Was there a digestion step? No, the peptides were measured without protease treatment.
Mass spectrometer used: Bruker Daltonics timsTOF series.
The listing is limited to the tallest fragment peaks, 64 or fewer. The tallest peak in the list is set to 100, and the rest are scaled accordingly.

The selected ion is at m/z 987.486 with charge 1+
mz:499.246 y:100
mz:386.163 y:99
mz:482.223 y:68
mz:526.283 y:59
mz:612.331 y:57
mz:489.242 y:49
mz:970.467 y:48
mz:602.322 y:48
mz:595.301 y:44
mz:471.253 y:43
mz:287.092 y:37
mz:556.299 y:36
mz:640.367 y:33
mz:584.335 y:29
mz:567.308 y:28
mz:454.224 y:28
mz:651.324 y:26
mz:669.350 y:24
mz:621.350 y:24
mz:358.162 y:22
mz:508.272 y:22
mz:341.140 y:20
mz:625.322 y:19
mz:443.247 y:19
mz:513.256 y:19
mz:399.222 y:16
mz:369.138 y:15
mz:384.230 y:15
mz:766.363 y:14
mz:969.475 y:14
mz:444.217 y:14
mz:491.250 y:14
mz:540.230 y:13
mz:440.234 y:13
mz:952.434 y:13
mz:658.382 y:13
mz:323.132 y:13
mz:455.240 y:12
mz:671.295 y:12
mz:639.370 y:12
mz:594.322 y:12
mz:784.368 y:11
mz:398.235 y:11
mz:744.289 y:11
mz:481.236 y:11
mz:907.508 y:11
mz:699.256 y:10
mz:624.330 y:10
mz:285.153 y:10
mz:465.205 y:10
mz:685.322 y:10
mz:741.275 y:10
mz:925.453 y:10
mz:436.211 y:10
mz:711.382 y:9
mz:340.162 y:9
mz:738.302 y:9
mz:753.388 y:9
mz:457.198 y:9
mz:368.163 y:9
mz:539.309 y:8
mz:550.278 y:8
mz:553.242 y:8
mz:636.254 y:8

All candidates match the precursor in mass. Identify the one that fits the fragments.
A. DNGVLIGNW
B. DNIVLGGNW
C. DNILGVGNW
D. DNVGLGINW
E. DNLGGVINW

A, i.e. DNGVLIGNW. Matched b and y ions stand at 7 for A, 2 for B, 3 for C, 5 for D and 2 for E.

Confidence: firm, 99%
Marked peaks: y4 at 489.242, y5 at 602.322, b3 at 287.092, b4 at 386.163, b5 at 499.246, b6 at 612.331, b7 at 669.350, b4-NH3 at 369.138, b5-H2O at 481.236, b5-NH3 at 482.223, b6-H2O at 594.322, b6-NH3 at 595.301, b8-NH3 at 766.363, a5 at 471.253, a6 at 584.335, p-H2O at 969.475, p-NH3 at 970.467, IGN internal at 285.153, LIGN internal at 398.235